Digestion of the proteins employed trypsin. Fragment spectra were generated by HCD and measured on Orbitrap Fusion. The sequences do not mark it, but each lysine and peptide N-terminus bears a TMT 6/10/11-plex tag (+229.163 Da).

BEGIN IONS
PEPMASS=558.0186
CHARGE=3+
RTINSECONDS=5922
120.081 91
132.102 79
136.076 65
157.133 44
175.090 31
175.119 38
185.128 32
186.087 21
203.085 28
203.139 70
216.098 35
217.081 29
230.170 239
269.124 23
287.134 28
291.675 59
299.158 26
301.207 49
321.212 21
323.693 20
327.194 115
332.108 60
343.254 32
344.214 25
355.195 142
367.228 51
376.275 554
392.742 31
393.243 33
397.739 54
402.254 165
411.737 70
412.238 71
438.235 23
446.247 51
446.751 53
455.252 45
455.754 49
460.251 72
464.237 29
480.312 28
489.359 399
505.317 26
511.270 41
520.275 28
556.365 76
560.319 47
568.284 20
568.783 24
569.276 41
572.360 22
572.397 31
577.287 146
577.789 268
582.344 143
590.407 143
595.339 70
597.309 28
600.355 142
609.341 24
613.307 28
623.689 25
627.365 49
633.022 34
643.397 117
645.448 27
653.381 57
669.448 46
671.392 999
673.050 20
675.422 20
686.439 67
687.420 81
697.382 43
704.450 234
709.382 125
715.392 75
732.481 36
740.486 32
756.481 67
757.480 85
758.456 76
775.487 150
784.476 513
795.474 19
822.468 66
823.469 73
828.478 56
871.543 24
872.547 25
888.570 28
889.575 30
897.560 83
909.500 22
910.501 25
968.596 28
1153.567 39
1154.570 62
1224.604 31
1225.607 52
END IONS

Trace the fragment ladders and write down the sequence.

A neutral mass of 1671.034 Da follows from the precursor at m/z 558.0186 with charge 3+.

Here is the y series, read from the C-terminus and starting from water plus a proton (19.018):
y1 376.275: +357.257 = K(+229.16)
y2 489.359: +113.084 = L/I
y3 590.407: +101.048 = T
y4 704.450: +114.043 = N
y5 775.487: +71.037 = A
y6 888.570: +113.083 = L/I
Taking the last y ion from MH+ leaves 783.47 = an unread stretch

Reading from the N-terminal end, the b series starts at a proton (1.007):
b1 301.207: +300.200 = A with the terminal +229.16
b2 402.254: +101.047 = T
b4 600.355: +198.101 = possibly P + T
b5 671.392: +71.037 = A
b6 784.476: +113.084 = L/I
b7 897.560: +113.084 = L/I
b8 968.596: +71.036 = A

What the steps support is AT(198.101 Da)ALLANTLK; they leave the rest open. L is written for L/I.

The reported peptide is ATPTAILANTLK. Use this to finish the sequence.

198.101 = PT (calculated 198.100)
Peptide mass: 1671.034 Da (calculated).

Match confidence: firm, 99%
Peak labels: 157.133 (internal AI-CO), 185.128 (internal AI), 186.087 (internal AN), 216.098 (internal NT), 230.170 (intact tag), 269.124 (internal ANT-H2O), 287.134 (internal ANT), 301.207 (b1), 344.214 (y4-NH3(2+)), 376.275 (y1), 402.254 (b2), 489.359 (y2), 572.360 (a4), 572.397 (y3-H2O), 582.344 (b4-H2O), 590.407 (y3), 600.355 (b4), 643.397 (a5), 653.381 (b5-H2O), 671.392 (b5), 686.439 (y4-H2O), 687.420 (y4-NH3), 704.450 (y4), 756.481 (a6), 757.480 (y5-H2O), 758.456 (y5-NH3), 775.487 (y5), 784.476 (b6), 871.543 (y6-NH3), 872.547 (y6-NH3 isotope), 888.570 (y6), 889.575 (y6 isotope), 897.560 (b7), 968.596 (b8)